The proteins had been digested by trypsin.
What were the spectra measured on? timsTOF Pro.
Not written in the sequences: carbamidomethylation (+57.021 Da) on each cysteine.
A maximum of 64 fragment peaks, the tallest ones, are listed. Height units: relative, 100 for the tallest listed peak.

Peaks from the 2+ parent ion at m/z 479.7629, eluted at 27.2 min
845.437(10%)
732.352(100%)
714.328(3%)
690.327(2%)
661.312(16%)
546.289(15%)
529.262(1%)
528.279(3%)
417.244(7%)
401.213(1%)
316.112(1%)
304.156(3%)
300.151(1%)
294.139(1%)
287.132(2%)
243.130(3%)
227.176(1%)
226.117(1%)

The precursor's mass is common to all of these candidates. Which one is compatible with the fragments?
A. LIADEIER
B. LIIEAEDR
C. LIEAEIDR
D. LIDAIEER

A, i.e. LIADEIER.

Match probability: 0.99
Matched peaks:
y2: 304.156
y3: 417.244
y4: 546.289
y5: 661.312
y6: 732.352
y7: 845.437
b2: 227.176
y2-NH3: 287.132
y4-H2O: 528.279
y4-NH3: 529.262
y6-H2O: 714.328
internal-ADE: 316.112